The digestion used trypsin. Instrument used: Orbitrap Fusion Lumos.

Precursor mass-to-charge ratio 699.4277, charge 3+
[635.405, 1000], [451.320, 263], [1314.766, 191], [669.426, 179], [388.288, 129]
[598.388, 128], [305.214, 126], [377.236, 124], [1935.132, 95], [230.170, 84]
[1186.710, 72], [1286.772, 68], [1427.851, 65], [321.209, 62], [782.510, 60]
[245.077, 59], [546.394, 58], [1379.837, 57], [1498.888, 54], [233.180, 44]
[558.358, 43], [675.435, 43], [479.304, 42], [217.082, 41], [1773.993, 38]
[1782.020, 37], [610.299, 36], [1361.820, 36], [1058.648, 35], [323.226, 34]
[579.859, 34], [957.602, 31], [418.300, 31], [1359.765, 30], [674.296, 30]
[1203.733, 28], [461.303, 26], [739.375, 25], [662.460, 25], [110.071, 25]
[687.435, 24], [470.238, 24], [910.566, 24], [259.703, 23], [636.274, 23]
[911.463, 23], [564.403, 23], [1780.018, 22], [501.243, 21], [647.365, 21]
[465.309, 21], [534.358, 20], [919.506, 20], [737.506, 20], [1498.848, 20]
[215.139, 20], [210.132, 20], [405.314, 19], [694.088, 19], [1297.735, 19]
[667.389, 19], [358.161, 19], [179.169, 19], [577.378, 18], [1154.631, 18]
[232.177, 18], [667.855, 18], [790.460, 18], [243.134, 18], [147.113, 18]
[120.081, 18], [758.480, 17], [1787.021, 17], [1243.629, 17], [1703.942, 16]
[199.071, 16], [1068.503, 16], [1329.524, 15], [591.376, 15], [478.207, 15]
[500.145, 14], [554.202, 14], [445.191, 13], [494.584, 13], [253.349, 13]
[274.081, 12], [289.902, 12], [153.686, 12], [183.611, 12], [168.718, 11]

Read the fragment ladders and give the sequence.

With m/z 699.4277 and charge 3+, the precursor has a neutral mass of 2095.261 Da.

Reading the y ions from the C-terminus, with water plus a proton (19.018) as the start:
y1 451.320: +432.302 = K(+304.21)
y2 598.388: +147.068 = F
y3 669.426: +71.038 = A
y4 782.510: +113.084 = L/I
y5 910.566: +128.056 = Q
y? 1359.765: +449.199 = a gap of unknown composition
Remainder from the last y ion to MH+: 736.50 = K(+304.21) with the terminal +304.21

b series, N-terminal end first, starting from the mass of a proton (1.007):
b? 957.602: +956.595 = a gap of unknown composition
b? 1058.648: +101.046 = T
b? 1186.710: +128.062 = Q
b? 1314.766: +128.056 = Q
b? 1427.851: +113.085 = L/I
b? 1498.888: +71.037 = A
The gap from the last b ion to the whole peptide (MH+, less water) is 579.37, which corresponds to maybe F + K(+304.21); order not shown

Across the two ladders, b 957.602 to the complement of y 1359.765: 220.09 = maybe G + Y; order not shown

These singly charged ions give only part of the sequence: (+304.21)-K(+304.21)<220.09>TQQLAFK(+304.21). L is written for L/I.

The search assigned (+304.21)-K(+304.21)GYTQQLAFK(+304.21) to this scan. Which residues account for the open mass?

220.09 Da is GY, whose residues add up to 220.085.
Calculated mass 2095.261 Da; observed 2095.261 Da.

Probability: 99%
Peak identities: 451.32 y1, 598.39 y2, 669.43 y3, 782.51 y4, 910.57 y5, 1359.77 y9, 957.60 b3, 479.30 b3++, 1058.65 b4, 1186.71 b5, 1314.77 b6, 1427.85 b7, 1498.89 b8, 1297.74 b6-NH3, 1286.77 a6, 120.08 F immonium, 305.21 cleaved tag